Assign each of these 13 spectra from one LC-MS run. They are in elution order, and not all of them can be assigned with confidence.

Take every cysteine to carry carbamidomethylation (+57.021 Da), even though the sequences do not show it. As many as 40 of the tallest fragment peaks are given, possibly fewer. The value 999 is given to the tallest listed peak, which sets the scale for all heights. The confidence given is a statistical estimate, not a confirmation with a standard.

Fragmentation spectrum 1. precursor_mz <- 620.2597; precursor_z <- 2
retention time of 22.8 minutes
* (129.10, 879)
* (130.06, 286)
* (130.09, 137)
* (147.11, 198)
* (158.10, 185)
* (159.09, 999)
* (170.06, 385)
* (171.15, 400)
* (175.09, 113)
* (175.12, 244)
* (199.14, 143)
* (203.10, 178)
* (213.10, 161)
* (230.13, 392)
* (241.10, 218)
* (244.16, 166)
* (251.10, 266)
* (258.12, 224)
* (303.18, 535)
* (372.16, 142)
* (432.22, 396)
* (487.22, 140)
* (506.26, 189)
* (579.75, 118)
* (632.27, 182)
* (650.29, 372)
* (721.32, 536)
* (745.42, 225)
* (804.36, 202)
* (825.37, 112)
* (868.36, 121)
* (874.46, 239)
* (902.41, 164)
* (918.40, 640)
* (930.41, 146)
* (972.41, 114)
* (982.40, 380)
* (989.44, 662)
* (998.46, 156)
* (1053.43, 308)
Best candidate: WANM[Oxidation]AW[Dioxidation]EQR, 0.90
Peak annotations: y1 +R 175.12; y2 +Q 303.18; y3 +E 432.22; y4 +W[Dioxidation] 650.29; y5 +A 721.32; y6 +M[Oxidation] 868.36; y7 +N 982.40; y8 +A 1053.43; b2 +WA 258.12; b3 +N 372.16; y4-H2O 632.27; y6-CH4SO 804.36; y7-CH4SO 918.40; y8-CH4SO 989.44; a2 230.13; imm W 159.09

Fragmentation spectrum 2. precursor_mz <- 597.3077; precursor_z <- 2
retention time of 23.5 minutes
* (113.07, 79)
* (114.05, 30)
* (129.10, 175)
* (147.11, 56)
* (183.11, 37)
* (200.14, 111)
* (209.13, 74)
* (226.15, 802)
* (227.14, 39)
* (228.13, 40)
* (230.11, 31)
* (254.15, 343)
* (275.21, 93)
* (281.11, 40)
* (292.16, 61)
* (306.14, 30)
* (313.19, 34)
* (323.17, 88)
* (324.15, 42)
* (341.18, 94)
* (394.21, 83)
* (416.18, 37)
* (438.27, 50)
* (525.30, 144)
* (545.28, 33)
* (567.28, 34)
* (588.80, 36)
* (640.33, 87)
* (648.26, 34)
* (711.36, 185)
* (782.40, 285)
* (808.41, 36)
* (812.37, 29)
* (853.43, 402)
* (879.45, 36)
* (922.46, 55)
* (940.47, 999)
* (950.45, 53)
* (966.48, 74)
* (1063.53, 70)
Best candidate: [Delta:H(2)C(2)]-NLSAAADSYKK, 0.85; alternatively something unlisted, 0.15
Peak annotations: y1 +K 147.11; y2 +K 275.21; y3 +Y 438.27; y4 +S 525.30; y5 +D 640.33; y6 +A 711.36; y7 +A 782.40; y8 +A 853.43; y9 +S 940.47; b2 +[Delta:H(2)C(2)]-NL 254.15; b3 +S 341.18; y1-H2O 129.10; y9-H2O 922.46; b3-H2O 323.17; b3-NH3 324.15; b4-H2O 394.21; a1 113.07; a2 226.15; a3 313.19; prec-NH3(2+) 588.80; internal-SAA 230.11; internal-YK 292.16

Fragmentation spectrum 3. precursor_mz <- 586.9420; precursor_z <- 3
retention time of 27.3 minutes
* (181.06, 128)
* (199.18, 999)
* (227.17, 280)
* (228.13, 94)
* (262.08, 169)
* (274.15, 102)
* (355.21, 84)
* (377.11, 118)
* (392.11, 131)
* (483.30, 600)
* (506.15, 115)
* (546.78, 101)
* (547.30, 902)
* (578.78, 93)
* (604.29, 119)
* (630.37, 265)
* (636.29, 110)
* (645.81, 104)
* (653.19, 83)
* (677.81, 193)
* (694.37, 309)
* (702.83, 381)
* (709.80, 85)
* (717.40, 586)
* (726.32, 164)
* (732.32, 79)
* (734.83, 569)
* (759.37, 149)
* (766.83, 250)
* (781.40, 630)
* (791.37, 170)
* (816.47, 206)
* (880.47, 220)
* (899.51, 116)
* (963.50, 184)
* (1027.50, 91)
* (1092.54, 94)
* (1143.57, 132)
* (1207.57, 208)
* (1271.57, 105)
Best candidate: ILNMDEM[Dioxidation]VSFPM[Oxidation]RK, 0.20; alternatively ILNM[Dioxidation]DEMVSFPM[Oxidation]RK, 0.15; alternatively something unlisted, 0.65
Peak annotations (top candidate): y4 547.30; y4(2+) 274.15; y5 +F 694.37; y6 +S 781.40; y7 +V 880.47; y11(2+) 709.80; y12(2+) +N 766.83; b2 +IL 227.17; y4-CH4SO 483.30; y5-CH4SO 630.37; y6-CH4SO 717.40; y7-CH4SO 816.47; y11-CH4SO(2+) 677.81; y12-CH4SO(2+) 734.83; a2 199.18

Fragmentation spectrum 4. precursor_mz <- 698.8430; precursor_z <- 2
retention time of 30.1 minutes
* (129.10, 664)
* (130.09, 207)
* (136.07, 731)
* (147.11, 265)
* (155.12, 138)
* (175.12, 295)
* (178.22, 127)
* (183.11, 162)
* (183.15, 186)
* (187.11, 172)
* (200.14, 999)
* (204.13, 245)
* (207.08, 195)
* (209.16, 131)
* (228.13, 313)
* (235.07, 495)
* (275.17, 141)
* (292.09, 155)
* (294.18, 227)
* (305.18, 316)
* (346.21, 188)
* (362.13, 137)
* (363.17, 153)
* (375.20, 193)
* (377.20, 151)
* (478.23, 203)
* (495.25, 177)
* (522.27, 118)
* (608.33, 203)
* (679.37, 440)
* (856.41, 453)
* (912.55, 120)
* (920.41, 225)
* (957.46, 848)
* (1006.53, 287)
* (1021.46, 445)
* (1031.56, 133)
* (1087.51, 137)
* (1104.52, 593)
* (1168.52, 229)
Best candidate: M[Oxidation]SGVNNVALW[Trp->Kynurenin]TGK, 0.90
Peak annotations: y1 +K 147.11; y2 +G 204.13; y3 +T 305.18; y4 +W[Trp->Kynurenin] 495.25; y5 +L 608.33; y6 +A 679.37; y9 +NNV 1006.53; b2 +M[Oxidation]S 235.07; b3 +G 292.09; y1-H2O 129.10; y1-NH3 130.09; y2-NH3 187.11; y4-NH3 478.23; a2 207.08; internal-ALW[Trp->Kynurenin] 375.20

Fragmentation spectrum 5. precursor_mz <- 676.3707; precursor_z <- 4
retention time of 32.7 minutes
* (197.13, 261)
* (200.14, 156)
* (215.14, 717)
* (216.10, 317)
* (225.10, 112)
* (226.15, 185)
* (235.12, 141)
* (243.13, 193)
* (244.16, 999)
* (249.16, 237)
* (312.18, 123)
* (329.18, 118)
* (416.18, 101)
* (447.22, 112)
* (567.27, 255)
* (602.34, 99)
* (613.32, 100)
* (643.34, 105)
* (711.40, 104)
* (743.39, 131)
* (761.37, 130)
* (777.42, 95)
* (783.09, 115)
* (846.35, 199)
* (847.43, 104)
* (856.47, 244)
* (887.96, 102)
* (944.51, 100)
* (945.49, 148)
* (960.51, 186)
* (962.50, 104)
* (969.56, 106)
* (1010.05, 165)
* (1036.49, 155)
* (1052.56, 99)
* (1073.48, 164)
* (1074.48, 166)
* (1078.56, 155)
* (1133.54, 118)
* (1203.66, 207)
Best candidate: ELLTNINTEDKKVPHIIEEQIPK isolated at M+1, 0.85; alternatively something unlisted, 0.15
Peak annotations: y2 +PK 244.16; y6 743.39; y7 +I 856.47; y8 +I 969.56; y10 +PH 1203.66; y10(2+) 602.34; b2 +EL 243.13; y2-H2O 226.15; a2 215.14; internal-LTN 329.18

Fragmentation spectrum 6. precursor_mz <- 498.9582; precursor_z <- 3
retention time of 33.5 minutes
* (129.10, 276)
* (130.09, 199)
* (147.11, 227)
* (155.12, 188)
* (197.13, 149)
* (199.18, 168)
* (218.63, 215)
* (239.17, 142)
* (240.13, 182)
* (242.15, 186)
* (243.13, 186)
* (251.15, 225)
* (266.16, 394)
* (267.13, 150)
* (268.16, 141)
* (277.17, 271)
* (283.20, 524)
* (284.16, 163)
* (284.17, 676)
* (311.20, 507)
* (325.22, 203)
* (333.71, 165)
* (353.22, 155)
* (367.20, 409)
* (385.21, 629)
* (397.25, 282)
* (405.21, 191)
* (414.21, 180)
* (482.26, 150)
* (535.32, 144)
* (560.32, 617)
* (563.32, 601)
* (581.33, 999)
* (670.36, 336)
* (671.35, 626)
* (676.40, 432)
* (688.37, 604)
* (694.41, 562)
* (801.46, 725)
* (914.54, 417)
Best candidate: [Delta:H(2)C(2)]-EKTPVLLQYLHK, 0.85; alternatively something unlisted, 0.15
Peak annotations: y1 +K 147.11; y2 +H 284.17; y3 +L 397.25; y4 +Y 560.32; y5 +Q 688.37; y6 +L 801.46; y7 +L 914.54; b2 +[Delta:H(2)C(2)]-EK 284.16; b3 +T 385.21; b4 +P 482.26; b5 +V 581.33; b6 +L 694.41; y1-H2O 129.10; y1-NH3 130.09; y2-H2O 266.16; y5-NH3 671.35; b2-NH3 267.13; b3-H2O 367.20; b5-H2O 563.32; b6-H2O 676.40; internal-PV 197.13; internal-LQ 242.15; internal-LH 251.15; internal-LQY 405.21; internal-YLH 414.21

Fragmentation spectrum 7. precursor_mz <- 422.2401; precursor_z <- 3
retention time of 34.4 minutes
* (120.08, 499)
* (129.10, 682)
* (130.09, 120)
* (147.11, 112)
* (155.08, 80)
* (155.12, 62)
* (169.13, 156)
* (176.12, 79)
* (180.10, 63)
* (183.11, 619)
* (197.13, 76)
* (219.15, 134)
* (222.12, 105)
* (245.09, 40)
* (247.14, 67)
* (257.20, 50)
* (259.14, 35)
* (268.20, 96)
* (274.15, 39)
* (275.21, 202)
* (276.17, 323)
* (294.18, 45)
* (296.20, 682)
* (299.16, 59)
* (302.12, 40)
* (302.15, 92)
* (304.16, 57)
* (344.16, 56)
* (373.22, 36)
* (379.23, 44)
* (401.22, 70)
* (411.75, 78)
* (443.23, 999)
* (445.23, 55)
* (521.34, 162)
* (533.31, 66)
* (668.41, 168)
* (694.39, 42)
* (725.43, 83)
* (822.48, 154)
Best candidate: [Delta:H(2)C(2)]-VGIM[Oxidation]PGFVFKK, 0.90
Peak annotations: y1 +K 147.11; y2 +K 275.21; y4 +VF 521.34; y5 +F 668.41; y6 +G 725.43; y7 +P 822.48; y7(2+) 411.75; b2 +[Delta:H(2)C(2)]-VG 183.11; b3 +I 296.20; b4 +M[Oxidation] 443.23; y1-H2O 129.10; y1-NH3 130.09; y2-H2O 257.20; b4-CH4SO 379.23; b6-CH4SO 533.31; a2 155.12; a3 268.20; internal-PG 155.08; internal-FV-CO 219.15; internal-M[Oxidation]P 245.09; internal-FV 247.14; internal-FK 276.17; internal-M[Oxidation]PG 302.12; internal-PGF 302.15; internal-GFV 304.16; internal-PGFV 401.22; imm F 120.08

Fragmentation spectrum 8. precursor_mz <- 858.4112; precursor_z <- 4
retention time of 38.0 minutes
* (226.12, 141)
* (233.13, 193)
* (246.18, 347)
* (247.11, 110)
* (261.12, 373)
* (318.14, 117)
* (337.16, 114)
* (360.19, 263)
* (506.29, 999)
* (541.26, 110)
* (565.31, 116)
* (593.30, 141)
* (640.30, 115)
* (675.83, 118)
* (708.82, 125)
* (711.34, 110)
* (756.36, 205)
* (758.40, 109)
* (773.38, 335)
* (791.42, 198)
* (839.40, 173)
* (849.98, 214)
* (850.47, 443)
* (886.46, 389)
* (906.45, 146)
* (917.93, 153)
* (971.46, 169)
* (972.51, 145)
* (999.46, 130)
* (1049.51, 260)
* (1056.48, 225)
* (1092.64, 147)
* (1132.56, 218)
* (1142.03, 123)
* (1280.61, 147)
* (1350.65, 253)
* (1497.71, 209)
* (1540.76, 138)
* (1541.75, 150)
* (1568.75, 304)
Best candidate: TGTDRIELYTEAFAHQYDLGNKN[Deamidated]GIDPYVK isolated at M+1, 0.90
Peak annotations: y2 +VK 246.18; y4 +PY 506.29; y7 +GID 791.42; y8 +N[Deamidated] 906.45; b7 773.38; b8 +L 886.46; b9 +Y 1049.51; b11(2+) +TE 640.30; b12 +A 1350.65; b12(2+) 675.83; b13 +F 1497.71; b14 +A 1568.75; b18(2+) 1056.48; b10-H2O 1132.56; a14 1540.76; internal-PY-CO 233.13; internal-PY 261.12; internal-AHQ 337.16; internal-PYV 360.19; a14 isotope 1541.75

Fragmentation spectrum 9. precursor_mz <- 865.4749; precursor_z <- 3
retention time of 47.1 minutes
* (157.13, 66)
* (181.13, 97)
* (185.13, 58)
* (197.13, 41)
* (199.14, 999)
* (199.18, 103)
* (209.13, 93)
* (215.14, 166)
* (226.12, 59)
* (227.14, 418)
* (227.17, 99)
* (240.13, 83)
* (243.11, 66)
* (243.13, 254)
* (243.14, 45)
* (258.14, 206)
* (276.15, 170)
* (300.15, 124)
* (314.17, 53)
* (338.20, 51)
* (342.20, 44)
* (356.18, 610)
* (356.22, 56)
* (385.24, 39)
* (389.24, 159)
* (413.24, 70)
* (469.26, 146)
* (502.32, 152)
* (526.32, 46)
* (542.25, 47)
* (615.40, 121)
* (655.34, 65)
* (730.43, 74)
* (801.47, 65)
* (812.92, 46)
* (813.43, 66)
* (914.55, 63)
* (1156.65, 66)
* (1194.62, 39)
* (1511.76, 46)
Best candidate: [Acetyl]-AIEILEENKDKLNQLADILIEK, 0.90
Peak annotations: y2 +EK 276.15; y3 +I 389.24; y4 +L 502.32; y5 +I 615.40; y6 +D 730.43; y7 +A 801.47; y8 +L 914.55; y10 +NQ 1156.65; b2 +[Acetyl]-AI 227.14; b3 +E 356.18; b4 +I 469.26; y2-H2O 258.14; b2-H2O 209.13; a2 199.14; internal-LA-CO 157.13; internal-LA 185.13; internal-IL-CO 199.18; internal-IE-CO 215.14; internal-IL 227.17; internal-NQ 243.11; internal-IE 243.13; internal-NK 243.14; internal-LAD 300.15; internal-IEI-H2O 338.20; internal-DIL 342.20; internal-IEI 356.22; internal-LADI 413.24

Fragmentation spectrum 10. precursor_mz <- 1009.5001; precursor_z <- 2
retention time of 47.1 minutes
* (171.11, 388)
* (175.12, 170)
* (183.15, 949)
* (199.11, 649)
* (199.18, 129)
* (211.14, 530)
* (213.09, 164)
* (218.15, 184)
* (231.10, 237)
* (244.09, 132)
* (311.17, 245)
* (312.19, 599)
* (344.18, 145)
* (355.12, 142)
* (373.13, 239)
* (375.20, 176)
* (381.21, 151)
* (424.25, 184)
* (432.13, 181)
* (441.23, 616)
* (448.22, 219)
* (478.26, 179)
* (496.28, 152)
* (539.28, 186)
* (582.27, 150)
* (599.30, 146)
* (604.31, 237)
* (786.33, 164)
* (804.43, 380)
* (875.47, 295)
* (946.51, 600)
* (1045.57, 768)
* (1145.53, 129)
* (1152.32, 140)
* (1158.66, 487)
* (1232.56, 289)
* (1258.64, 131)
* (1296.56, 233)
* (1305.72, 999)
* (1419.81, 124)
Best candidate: [Delta:H(2)C(2)]-TALSPIISGTM[Oxidation]NWGVWDK, 0.35; alternatively [Delta:H(2)C(2)]-TALSPIISGTMNW[Oxidation]GVWDK, 0.05; alternatively something unlisted, 0.60
Peak annotations (top candidate): y3 +WDK 448.22; y5 +GV 604.31; y11 1296.56; b2 +[Delta:H(2)C(2)]-TA 199.11; b3 +L 312.19; b5 +SP 496.28; y10-CH4SO 1145.53; y11-CH4SO 1232.56; b4-H2O 381.21; b5-H2O 478.26; a2 171.11

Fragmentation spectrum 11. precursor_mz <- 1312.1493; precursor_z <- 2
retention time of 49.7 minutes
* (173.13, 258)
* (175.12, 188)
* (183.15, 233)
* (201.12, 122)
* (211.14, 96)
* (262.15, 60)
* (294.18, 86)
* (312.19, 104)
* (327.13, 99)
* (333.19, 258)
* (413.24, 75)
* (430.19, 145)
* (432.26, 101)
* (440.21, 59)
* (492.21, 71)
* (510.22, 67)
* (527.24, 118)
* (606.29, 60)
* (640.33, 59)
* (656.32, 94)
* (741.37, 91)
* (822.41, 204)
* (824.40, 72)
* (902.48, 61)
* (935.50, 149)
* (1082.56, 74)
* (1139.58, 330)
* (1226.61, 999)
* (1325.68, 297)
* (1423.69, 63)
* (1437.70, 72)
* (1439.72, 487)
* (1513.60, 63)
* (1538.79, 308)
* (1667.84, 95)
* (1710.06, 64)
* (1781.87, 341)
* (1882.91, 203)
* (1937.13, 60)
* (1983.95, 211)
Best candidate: SINDPITTNEVNVSGFLNM[Dioxidation]LVASR, 0.85; alternatively something unlisted, 0.15
Peak annotations: y1 +R 175.12; y2 +S 262.15; y3 +A 333.19; y4 +V 432.26; y7 +NM[Dioxidation]L 822.41; y8 +L 935.50; y9 +F 1082.56; y10 +G 1139.58; y11 +S 1226.61; y12 +V 1325.68; y13 +N 1439.72; y14 +V 1538.79; y15 +E 1667.84; y16 +N 1781.87; y17 +T 1882.91; y18 +T 1983.95; b2 +SI 201.12; b4 +ND 430.19; b5 +P 527.24; b6 +I 640.33; b7 +T 741.37; b5-NH3 510.22; a2 173.13; internal-PI-CO 183.15; internal-PI 211.14; internal-PIT-H2O 294.18; internal-PIT 312.19; internal-NDP 327.13; internal-PITT 413.24; internal-INDP 440.21; internal-PITTNE 656.32

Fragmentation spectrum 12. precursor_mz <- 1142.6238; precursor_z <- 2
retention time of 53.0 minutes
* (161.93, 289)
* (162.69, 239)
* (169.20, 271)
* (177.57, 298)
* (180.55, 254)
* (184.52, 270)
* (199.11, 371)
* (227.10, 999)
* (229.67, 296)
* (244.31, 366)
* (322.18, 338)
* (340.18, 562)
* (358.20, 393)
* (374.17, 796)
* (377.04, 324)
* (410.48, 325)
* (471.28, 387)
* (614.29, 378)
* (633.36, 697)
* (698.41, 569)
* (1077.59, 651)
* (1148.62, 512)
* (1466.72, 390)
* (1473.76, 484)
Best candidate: [Acetyl]-TTLINILHEAYLLNPEFIK, 0.40; alternatively something unlisted, 0.60
Peak annotations: y5 633.36; y12 1473.76; b3 +[Acetyl]-TTL 358.20; b4 +I 471.28; b6 +NI 698.41; b9 +LHE 1077.59; b10 +A 1148.62; b2-H2O 227.10; b3-H2O 340.18; internal-PEF 374.17

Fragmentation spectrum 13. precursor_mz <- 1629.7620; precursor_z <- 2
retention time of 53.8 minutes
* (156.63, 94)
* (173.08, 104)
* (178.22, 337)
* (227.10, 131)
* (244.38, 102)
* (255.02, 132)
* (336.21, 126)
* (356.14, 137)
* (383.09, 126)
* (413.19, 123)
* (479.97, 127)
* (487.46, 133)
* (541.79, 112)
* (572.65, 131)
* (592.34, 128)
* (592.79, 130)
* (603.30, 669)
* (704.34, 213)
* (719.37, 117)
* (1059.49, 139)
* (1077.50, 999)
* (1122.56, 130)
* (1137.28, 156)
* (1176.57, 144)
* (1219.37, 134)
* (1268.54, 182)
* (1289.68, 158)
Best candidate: N[Deamidated]LVDM[Oxidation]LDEMAITGVDTYAIVPEFTPEETK, 0.35; alternatively NLVDM[Oxidation]LDEMAITGVDTYAIVPEFTPEETK isolated at M+1, 0.15; alternatively NLVDMLDEM[Oxidation]AITGVDTYAIVPEFTPEETK isolated at M+1, 0.10; alternatively something unlisted, 0.40
Peak annotations (top candidate): y5 603.30; y6 +T 704.34; y9 +PEF 1077.50; y10 +V 1176.57; y9-H2O 1059.49; internal-PE 227.10; internal-PEE 356.14

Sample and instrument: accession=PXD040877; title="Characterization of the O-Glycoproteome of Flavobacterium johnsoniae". The sample was prepared from Flavobacterium johnsoniae UW101. Sample details: strain: UW101; material: soluble fraction; extract: SDS-PAGE gel bands, trypsin digest. Digestion was done with trypsin. The instrument was Orbitrap Fusion Lumos.